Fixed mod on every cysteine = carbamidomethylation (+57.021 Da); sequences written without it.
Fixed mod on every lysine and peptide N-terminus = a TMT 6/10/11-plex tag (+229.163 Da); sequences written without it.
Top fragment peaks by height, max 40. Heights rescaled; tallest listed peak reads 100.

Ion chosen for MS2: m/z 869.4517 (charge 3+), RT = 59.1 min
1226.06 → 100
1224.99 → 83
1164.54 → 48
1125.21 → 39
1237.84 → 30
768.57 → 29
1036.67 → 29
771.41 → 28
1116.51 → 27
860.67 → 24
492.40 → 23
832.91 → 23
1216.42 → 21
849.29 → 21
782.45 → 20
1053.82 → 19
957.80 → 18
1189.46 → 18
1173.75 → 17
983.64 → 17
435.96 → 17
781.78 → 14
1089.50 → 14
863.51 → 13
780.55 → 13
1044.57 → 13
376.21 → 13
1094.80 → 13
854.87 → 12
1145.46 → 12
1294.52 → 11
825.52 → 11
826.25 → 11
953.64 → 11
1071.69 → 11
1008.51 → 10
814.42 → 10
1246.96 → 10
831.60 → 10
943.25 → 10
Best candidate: EAASILQELQVETYGSMEK with a sodium ion in place of a proton (+21.982 Da) (unlocalised) [probable, 90%]
From protein: 26S proteasome non-ATPase regulatory subunit 12 (PSMD12, O00232) | Taxon: Homo sapiens | Precursor neutral mass: 2605.333 Da
Assignments: 376.21 y(1), 780.55 y(5), 1044.57 y(7), 1294.52 y(9), 768.57 y(11)^2, 953.64 y(14)^2, 1053.82 y(16)^2, 1089.50 y(17)^2, 814.42 b(6), 1071.69 b(8), 781.78 b(12)^2, 832.91 y(12)^2 or b(13)^2, 863.51 prec-H2O^3

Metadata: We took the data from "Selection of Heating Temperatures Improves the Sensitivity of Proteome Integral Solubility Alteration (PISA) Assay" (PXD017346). Source organism: Homo sapiens. Sample details: material: cell line lysate. The digestion used trypsin. The instrument in this experiment was Orbitrap Fusion; ions were fragmented by CID. MS2 resolution: low (0.5 m/z tolerance).